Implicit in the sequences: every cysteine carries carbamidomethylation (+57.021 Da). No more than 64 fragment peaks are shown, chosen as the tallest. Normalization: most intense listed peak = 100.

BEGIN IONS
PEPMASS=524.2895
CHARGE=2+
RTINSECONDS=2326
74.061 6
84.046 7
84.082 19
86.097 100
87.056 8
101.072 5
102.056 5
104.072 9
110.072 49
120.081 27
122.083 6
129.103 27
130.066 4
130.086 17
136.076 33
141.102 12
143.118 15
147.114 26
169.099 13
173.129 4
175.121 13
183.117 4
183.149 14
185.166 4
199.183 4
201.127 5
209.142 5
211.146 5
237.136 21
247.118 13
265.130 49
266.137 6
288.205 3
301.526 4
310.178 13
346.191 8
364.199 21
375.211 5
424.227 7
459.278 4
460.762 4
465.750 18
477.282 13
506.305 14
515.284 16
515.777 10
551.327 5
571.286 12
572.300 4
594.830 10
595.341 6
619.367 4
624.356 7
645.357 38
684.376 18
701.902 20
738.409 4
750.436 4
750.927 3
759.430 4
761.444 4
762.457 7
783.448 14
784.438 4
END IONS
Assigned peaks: y1 147.114, y2 310.178, y3 424.227, y4 571.286, y5 684.376, y6 783.448, y7++ 460.762, b2 265.130, b3 364.199, b4 477.282, b5 624.356, b6 738.409, y1-H2O 129.103, y1-NH3 130.086, b2-H2O 247.118, b3-H2O 346.191, b4-H2O 459.278, a2 237.136, precursor-H2O++ 515.284, precursor-NH3++ 515.777, immonium K-NH3 84.082, immonium L/I 86.097, immonium N 87.056, immonium H 110.072, immonium F 120.081, immonium Y 136.076
Best hit: [Formyl]-VHVIFNYK
Reliability: good, 85%
Lower-ranked matches: anything else [speculative, 15%]
PTMs: formylation on the N-terminus | Molecular formula: C51H74N12O12 | Error: +9.1 ppm | Bonds covered: 7 of 7 | Protein: Calreticulin (CALR, P27797) | Location: 144-151 | Taxon: Homo sapiens

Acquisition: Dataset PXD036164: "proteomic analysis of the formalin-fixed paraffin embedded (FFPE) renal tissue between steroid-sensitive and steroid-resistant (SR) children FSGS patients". This one is from Homo sapiens. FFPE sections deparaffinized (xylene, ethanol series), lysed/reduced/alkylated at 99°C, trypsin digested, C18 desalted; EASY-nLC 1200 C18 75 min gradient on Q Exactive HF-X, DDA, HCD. Experimental condition: material: kidney biopsy, formalin-fixed paraffin-embedded; clinical group: focal segmental glomerulosclerosis (children). Digested with trypsin. The peptide ions were fragmented by HCD.